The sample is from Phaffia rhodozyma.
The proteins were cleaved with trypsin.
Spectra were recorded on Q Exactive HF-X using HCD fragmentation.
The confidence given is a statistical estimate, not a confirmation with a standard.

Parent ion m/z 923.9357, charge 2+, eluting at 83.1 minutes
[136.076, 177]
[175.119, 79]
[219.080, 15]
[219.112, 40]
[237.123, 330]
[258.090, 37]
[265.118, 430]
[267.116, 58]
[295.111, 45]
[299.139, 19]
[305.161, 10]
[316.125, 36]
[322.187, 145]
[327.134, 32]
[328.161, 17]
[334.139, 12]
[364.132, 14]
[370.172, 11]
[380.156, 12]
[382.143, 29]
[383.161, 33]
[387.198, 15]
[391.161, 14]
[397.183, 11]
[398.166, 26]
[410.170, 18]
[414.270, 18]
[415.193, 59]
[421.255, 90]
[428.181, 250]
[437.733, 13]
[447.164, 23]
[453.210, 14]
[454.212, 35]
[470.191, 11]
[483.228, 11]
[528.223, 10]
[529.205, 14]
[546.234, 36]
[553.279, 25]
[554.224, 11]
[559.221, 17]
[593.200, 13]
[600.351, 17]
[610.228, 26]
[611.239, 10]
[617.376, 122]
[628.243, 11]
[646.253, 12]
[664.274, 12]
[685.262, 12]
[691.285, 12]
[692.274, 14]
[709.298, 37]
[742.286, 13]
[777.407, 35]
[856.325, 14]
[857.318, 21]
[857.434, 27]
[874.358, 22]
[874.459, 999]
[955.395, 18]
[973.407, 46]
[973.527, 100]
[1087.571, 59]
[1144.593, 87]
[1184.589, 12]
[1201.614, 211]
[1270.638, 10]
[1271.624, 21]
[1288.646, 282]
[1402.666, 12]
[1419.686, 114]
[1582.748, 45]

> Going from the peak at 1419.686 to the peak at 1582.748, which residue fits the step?
The match is tyrosine (Y): gap 163.062, residue mass 163.063.

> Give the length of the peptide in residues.
Number of residues: 16.

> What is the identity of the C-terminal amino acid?
R = arginine.

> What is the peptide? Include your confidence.
TYYMSGGNVPC(cam)PVVFR (high, 99%)

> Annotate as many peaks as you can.
874.46	y7
265.12	b2
237.12	a2
1288.65	y12
428.18	b3
1201.61	y11
136.08	imm. Y
322.19	y2
617.38	y5
1419.69	y13
973.53	y8
421.26	y3
1144.59	y10
175.12	y1
1087.57	y9
267.12	YM-CO internal
973.41	b9
295.11	YM internal
1582.75	y14
258.09	PC(cam) internal
316.13	SGGN internal
777.41	y6
454.21	VPC(cam)P internal
327.13	YY internal
382.14	YMS internal
857.43	y7-NH3
553.28	PC(cam)PVV internal
1271.62	y12-NH3
857.32	b8-NH3
299.14	YY-CO internal
410.17	b3-H2O
955.40	b9-H2O
559.22	b4
600.35	y5-NH3
328.16	GGNV internal
219.08	MS internal
364.13	YMS-H2O internal
856.33	b8-H2O
742.29	b7-H2O
685.26	b6-H2O
646.25	b5
1184.59	y11-NH3
1402.67	y13-NH3
628.24	b5-H2O
1270.64	y12-H2O
305.16	y2-NH3

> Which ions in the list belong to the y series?
y1, y2, y3, y5, y6, y7, y8, y9, y10, y11, y12, y13 and y14.

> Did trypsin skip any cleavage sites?
The peptide contains none.